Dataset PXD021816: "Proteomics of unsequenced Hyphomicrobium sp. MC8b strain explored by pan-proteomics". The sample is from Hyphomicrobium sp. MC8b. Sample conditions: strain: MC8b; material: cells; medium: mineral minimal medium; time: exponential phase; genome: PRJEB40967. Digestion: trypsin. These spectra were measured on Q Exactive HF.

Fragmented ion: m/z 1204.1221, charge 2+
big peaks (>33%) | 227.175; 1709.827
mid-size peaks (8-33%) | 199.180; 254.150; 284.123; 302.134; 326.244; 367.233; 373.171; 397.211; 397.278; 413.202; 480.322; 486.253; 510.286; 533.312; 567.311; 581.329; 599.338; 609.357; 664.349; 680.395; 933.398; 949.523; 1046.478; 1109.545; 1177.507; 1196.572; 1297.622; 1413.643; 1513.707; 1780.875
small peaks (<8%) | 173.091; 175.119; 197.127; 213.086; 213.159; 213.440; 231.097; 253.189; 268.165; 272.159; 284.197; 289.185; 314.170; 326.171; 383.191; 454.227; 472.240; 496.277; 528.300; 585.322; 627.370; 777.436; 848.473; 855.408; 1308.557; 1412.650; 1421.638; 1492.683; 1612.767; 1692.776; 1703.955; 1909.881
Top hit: LLVATEAPVTDTSC(cam)TALM(diox)LLAGK
Probability correct: 0.35
Precursor neutral mass: 2406.230 Da
Ions assigned: int(AT) = 173.091 | int(PV) = 197.127 | a2 = 199.180 | int(TE-H2O) = 213.086 | int(LV) = 213.159 | b2 = 227.175 | int(TE) = 231.097 | int(VAT-H2O) = 254.150 | int(APV) = 268.165 | int(VAT) = 272.159 | int(ATE-H2O) = 284.123 | int(ATE) = 302.134 | b3 = 326.244 | int(ATEA) = 373.171 | b4 = 397.278 | int(PVTD) = 413.202 | b5-H2O = 480.322 | b6-H2O = 609.357 | b6 = 627.370 | b7-H2O = 680.395 | b8-H2O = 777.436 | y8 = 848.473 | y16++ = 855.408 | y9 = 949.523 | y10 = 1109.545 | y11 = 1196.572 | y12 = 1297.622 | y13 = 1412.650 | y14 = 1513.707 | y15 = 1612.767 | y16-NH3 = 1692.776 | y16 = 1709.827 | y17 = 1780.875 | y18 = 1909.881